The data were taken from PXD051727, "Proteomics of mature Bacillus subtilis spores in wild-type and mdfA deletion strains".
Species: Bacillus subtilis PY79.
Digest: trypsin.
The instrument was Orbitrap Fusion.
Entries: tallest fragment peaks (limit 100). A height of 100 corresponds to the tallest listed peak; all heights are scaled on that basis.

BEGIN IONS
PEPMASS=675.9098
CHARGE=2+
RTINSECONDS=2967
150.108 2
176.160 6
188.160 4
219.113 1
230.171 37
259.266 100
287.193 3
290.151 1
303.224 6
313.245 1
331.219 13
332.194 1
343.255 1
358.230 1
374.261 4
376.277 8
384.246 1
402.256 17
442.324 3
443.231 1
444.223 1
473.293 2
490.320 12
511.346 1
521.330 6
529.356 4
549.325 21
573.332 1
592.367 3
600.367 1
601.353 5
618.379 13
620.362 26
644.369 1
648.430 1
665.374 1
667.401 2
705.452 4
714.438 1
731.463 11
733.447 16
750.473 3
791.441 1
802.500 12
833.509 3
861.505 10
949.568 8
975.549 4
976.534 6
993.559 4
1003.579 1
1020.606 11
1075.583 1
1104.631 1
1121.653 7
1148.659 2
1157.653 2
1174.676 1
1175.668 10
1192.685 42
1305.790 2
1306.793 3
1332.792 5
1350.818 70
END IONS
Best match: [+229.1629]-TAFALQNK[+229.1629] [99%]
Chemical formula: C56[13C]8H105N13[15N]2O16 | Calculated mass: 1349.8073 Da | Error: -1.7 ppm | Bond coverage: 7 of 7 | Protein match: D-aminopeptidase (dppA, P26902) | Taxon: Bacillus subtilis | Observed mass: 1349.805 Da | Order not fixed by the main ion series: none
Labelled peaks:
- 230.171: cleaved tag
- 290.151: internal-AFA
- 303.224: a1
- 331.219: b1
- 374.261: a2
- 376.277: y1
- 384.246: b2-H2O
- 402.256: b2
- 473.293: y2-NH3
- 490.320: y2
- 521.330: a3
- 549.325: b3
- 592.367: a4
- 600.367: y3-H2O
- 601.353: y3-NH3
- 618.379: y3
- 620.362: b4
- 667.401: precursor-NH3 2+
- 705.452: a5
- 714.438: y4-NH3
- 731.463: y4
- 733.447: b5
- 802.500: y5
- 833.509: a6
- 861.505: b6
- 949.568: y6
- 975.549: b7
- 1003.579: y7-NH3
- 1020.606: y7
- 1350.818: precursor